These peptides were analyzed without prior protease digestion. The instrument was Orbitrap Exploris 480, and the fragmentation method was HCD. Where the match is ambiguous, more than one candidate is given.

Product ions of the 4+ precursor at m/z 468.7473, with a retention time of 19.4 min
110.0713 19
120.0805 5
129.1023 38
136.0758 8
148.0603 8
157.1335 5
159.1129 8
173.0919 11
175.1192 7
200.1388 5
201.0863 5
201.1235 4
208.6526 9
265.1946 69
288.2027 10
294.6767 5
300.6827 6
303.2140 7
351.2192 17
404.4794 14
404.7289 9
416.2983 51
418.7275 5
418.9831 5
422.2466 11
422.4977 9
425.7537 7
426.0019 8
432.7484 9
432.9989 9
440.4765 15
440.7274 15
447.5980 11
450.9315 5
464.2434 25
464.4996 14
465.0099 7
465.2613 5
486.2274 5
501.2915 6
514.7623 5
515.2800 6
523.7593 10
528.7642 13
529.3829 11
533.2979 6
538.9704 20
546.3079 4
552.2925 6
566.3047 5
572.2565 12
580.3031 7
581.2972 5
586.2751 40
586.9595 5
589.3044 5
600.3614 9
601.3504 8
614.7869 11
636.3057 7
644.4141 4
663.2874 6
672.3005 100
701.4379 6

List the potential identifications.
AEARARASNEDGDIKRI, probability 0.99

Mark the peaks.
672.30: b13 2+, 265.19: y4 2+, 416.30: y3, 586.28: b11 2+, 464.24: b9 2+, 351.22: y6 2+, 528.76: b10 2+, 173.09: a2, 614.79: b12 2+, 529.38: y4, 288.20: y2, 208.65: y3 2+, 701.44: y6, 418.73: y15 4+, 201.09: b2, 486.23: b14 3+, 200.14: y3-NH3 2+, 644.41: y5